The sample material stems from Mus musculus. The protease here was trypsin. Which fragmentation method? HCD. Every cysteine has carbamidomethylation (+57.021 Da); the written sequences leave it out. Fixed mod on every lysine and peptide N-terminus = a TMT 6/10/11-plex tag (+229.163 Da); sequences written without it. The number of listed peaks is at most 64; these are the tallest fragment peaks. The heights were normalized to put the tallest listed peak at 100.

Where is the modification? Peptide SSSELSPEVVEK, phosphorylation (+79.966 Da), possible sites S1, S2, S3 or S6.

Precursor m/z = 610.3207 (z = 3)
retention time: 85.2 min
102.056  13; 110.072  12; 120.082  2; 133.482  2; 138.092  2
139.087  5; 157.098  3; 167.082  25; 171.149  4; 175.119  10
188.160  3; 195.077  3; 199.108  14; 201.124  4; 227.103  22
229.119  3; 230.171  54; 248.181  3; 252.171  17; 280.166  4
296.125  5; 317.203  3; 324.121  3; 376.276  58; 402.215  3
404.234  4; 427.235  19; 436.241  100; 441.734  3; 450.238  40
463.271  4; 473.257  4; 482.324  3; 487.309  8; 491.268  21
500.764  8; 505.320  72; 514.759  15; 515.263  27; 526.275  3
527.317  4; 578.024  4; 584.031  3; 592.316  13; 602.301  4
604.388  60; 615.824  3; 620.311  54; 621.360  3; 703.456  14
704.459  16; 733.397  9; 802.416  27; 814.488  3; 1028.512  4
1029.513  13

The peptide is SSSELS(ph)PEVVEK, with the modification on S6. There is a fit between b3 at 491.268, b4 at 620.311 and b5 at 733.397 and S6, and none between b3 at 491.268, b4 at 620.311 and b5 at 733.397 and S3. A modification at S6 accounts for b3 at 491.268, b4 at 620.311 and b5 at 733.397, whereas one at S2 does not. Evidence: b3 at 491.268, b4 at 620.311 and b5 at 733.397. Fits S6. Does not fit S1.

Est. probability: 0.99
Annotated peaks: 505.320: y2, 604.388: y3, 376.276: y1, 230.171: whole tag, 620.311: b4, 802.416: b6-H3PO4, 227.103: int(PE), 491.268: b3, 199.108: int(PE-CO), 703.456: y4, 102.056: imm(E), 592.316: a4, 733.397: b5, 487.309: y2-H2O, 201.124: int(EV-CO), 473.257: b3-H2O, 404.234: b2, 602.301: b4-H2O, 463.271: a3, 1028.512: b8-H3PO4, 814.488: y5-H2O, 229.119: int(EV), 317.203: b1